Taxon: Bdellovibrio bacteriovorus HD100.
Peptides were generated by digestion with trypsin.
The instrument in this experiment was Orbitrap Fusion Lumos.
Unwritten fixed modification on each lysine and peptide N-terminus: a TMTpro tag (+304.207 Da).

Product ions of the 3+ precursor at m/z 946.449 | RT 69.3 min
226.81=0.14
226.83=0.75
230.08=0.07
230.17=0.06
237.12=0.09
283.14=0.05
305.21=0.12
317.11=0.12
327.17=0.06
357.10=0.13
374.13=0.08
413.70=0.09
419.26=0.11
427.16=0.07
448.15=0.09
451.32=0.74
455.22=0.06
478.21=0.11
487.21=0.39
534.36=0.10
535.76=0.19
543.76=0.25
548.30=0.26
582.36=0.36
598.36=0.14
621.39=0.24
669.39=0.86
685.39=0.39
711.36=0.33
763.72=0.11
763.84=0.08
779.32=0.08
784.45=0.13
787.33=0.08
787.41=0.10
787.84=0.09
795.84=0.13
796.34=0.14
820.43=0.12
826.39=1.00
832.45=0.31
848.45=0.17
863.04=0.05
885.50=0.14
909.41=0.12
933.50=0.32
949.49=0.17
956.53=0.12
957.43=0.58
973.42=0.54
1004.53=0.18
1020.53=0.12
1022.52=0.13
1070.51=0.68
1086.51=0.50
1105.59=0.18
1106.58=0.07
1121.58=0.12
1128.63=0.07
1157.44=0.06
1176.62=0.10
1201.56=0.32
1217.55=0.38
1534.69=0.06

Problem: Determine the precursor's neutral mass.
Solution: In daltons, 2836.325, from (m/z − 1.00728) × 3.

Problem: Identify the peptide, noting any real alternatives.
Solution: {"NEYDM(+15.99)LMSNDGAATATYSMK": 0.90, "NEYDMLM(+15.99)SNDGAATATYSMK": 0.05}
The peaks do not settle the modification site.

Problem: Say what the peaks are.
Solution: 230.08 (int(ND)), 305.21 (intact tag), 317.11 (int(SND)), 374.13 (int(SNDG)), 419.26 (b1), 448.15 (int(MSND)), 451.32 (y1), 548.30 (b2), 582.36 (y2), 669.39 (y3), 711.36 (b3), 826.39 (b4), 832.45 (y4), 933.50 (y5), 973.42 (b5), 1004.53 (y6), 1086.51 (b6), 1105.59 (y7), 1176.62 (y8), 1217.55 (b7)

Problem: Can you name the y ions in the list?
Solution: y1, y2, y3, y4, y5, y6, y7 and y8.

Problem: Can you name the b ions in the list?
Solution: b1, b2, b3, b4, b5, b6 and b7.